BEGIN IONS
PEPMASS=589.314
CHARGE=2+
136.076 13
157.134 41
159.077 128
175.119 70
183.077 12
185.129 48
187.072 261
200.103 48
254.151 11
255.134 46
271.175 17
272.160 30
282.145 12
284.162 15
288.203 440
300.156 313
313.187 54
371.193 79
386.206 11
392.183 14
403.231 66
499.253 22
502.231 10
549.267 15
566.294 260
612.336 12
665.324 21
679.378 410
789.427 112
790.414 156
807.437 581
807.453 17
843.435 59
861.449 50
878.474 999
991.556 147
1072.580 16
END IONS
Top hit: DALAQLYDLR - very high, 99%
PTMs: none
Chemical formula: C52H84N14O17
Calculated mass: 1176.6139 Da
Share of listed intensity explained: 96%
Backbone bonds with an ion: 8 of 9
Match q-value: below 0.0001
Taxon: Trichoplusia ni
Residues whose order the peaks leave open: D1-A2
Annotated peaks: 136.076 [immonium Y]; 157.134 [internal AL-28]; 159.077 [a2]; 175.119 [y1]; 185.129 [internal AL]; 187.072 [b2]; 200.103 [internal AQ]; 271.175 [y2-17]; 272.160 [a3]; 282.145 [b3-18]; 288.203 [y2]; 300.156 [b3]; 313.187 [internal LAQ]; 371.193 [b4]; 386.206 [y3-17]; 392.183 [internal LYD]; 403.231 [y3]; 499.253 [b5]; 549.267 [y4-17]; 566.294 [y4]; 612.336 [b6]; 679.378 [y5]; 789.427 [y6-18]; 790.414 [y6-17]; 807.437 [y6]; 861.449 [y7-17]; 878.474 [y7]; 991.556 [y8]

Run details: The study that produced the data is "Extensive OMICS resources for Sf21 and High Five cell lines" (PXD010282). The study covers Spodoptera frugiperda and Trichoplusia ni. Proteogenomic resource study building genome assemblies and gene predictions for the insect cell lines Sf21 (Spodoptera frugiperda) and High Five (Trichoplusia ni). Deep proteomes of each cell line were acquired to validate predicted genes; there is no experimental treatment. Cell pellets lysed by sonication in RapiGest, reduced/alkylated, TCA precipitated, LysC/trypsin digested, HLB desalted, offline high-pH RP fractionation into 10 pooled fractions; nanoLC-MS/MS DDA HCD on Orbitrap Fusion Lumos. Sample details: strain: High Five; material: cells; extract: tryptic peptides, high pH reversed-phase prefractionated; method: MaxQuant Andromeda peak list, HCD FTMS. Digested with trypsin. Charge deconvolution was applied to those fragments whose charge was readable.